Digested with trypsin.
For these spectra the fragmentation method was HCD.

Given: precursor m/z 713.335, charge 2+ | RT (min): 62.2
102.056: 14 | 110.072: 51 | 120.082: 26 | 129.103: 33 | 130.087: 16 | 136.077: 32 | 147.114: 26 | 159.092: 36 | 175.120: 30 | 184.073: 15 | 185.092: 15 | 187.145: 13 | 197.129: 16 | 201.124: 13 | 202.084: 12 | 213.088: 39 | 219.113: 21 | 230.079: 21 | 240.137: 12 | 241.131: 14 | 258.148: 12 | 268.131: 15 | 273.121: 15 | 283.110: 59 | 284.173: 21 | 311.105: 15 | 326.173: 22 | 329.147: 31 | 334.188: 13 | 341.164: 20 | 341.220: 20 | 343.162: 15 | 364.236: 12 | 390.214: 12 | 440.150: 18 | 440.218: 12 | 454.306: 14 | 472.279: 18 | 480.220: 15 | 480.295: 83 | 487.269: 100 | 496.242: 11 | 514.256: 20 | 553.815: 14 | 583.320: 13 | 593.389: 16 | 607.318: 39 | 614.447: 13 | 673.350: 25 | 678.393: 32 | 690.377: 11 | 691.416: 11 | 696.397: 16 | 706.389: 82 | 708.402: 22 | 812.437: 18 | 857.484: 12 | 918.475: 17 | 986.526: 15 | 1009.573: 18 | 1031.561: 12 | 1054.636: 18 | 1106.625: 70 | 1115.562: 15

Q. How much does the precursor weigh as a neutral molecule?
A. 1424.655 Da, the result of (m/z minus 1.00728) times 2.

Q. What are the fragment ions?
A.
147.114: y1
390.214: y3
487.269: y4
673.350: y5
857.484: y7
986.526: y8
1115.562: y9
311.105: b2
440.150: b3
129.103: y1-H2O
130.087: y1-NH3
283.110: a2
341.164: int. WPG
102.056: immonium E
136.077: immonium Y
159.092: immonium W

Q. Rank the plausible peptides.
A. M[Oxidation]YEEALWPGWK, almost certain

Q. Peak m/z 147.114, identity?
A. What appears at m/z 147.114 is y1, namely the last residue (K), charge 1+.